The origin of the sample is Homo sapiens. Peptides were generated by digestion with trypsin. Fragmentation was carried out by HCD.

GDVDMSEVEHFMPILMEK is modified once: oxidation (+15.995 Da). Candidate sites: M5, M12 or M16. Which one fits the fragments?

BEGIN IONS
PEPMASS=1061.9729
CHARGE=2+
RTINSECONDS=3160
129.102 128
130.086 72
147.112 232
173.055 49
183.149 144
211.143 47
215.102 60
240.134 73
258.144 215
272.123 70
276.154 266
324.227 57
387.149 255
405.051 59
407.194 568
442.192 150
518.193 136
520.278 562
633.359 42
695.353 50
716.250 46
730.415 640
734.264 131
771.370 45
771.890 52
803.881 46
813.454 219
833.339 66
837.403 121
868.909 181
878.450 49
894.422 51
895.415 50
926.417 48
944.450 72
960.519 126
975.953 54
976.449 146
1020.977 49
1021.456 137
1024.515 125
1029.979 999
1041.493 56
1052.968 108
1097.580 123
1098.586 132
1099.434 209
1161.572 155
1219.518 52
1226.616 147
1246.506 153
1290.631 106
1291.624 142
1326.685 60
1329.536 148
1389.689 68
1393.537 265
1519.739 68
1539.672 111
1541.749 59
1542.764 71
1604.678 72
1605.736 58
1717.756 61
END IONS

GDVDMSEVEHFM[+15.9949]PILMEK, with M12 as the site. Ion evidence (y3 at 407.194, y4 at 520.278 and y6 at 730.415) fits M12, not M16. There is a fit between b10 at 1099.434, y9 at 1161.572 and b11 at 1246.506 and M12, and none between b10 at 1099.434, y9 at 1161.572 and b11 at 1246.506 and M5.

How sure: 99%
Marked peaks: y1 147.112, y2 276.154, y3 407.194, y4 520.278, y5 633.359, y6 730.415, y8 1024.515, y9 1161.572, y10 1290.631, y11 1389.689, y11^2+ 695.353, y14^2+ 868.909, y15^2+ 926.417, y16^2+ 975.953, b2 173.055, b3 272.123, b4 387.149, b5 518.193, b7 734.264, b8 833.339, b10 1099.434, b11 1246.506, b12 1393.537, y1-H2O 129.102, y1-NH3 130.086, y2-H2O 258.144, y7-CH4SO 813.454, y8-CH4SO 960.519, y9-CH4SO 1097.580, y10-CH4SO 1226.616, y15-CH4SO^2+ 894.422, b7-H2O 716.250, b12-CH4SO 1329.536, b14-CH4SO 1539.672, prec-CH4SO^2+ 1029.979, prec-H2O^2+ 1052.968, internal PI-CO 183.149, internal PI 211.143, internal DV 215.102, internal PIL 324.227, y9-CH4SO isotope 1098.586, y10 isotope 1291.624